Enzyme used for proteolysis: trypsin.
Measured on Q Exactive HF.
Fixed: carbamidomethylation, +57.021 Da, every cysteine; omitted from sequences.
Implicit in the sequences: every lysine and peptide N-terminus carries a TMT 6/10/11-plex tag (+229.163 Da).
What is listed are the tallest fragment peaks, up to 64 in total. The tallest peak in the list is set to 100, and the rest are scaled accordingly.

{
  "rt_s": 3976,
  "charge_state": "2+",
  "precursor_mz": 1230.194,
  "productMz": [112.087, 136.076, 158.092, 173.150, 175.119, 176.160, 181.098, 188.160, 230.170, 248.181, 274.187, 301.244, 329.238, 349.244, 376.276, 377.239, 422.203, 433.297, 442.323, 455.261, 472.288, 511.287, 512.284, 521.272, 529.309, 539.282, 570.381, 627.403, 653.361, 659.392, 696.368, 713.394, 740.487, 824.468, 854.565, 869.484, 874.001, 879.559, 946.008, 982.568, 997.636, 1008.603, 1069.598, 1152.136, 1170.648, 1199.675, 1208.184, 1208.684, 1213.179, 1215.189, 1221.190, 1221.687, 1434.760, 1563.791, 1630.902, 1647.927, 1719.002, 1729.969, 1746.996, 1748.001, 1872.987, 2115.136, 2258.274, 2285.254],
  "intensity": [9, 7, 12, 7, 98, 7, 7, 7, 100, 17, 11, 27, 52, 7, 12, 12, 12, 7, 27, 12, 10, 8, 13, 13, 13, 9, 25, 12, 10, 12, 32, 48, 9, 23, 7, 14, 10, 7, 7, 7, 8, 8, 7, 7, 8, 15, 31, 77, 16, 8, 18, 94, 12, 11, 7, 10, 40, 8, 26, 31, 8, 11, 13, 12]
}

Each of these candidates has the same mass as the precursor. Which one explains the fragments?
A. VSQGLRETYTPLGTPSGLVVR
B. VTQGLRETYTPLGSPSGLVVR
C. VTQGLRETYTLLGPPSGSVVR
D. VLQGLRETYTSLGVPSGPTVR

Select D (VLQGLRETYTSLGVPSGPTVR). The number of matched b and y ions is 4 for A, 4 for B, 4 for C and 21 for D.

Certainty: 0.99
Ions assigned: 112.087 is immonium R-17; 136.076 is immonium Y; 158.092 is y1-17; 175.119 is y1; 230.170 is cleaved tag; 274.187 is y2; 301.244 is a1; 329.238 is b1; 442.323 is b2; 455.261 is y4-17; 472.288 is y4; 512.284 is y5-17; 529.309 is y5; 539.282 is internal PSGPTV; 570.381 is b3; 627.403 is b4; 696.368 is y7-17; 713.394 is y7; 740.487 is b5; 824.468 is b13^2+; 869.484 is y9; 874.001 is b14^2+; 879.559 is b6-17; 982.568 is y10; 1008.603 is b7-17; 1069.598 is y11; 1170.648 is y12; 1221.190 is prec-18^2+; 1221.687 is prec-17^2+; 1434.760 is y14; 1563.791 is y15; 1630.902 is b13-17; 1647.927 is b13; 1719.002 is a14; 1729.969 is b14-17; 1746.996 is b14; 1748.001 is b14 isotope; 1872.987 is y18-17; 2285.254 is b20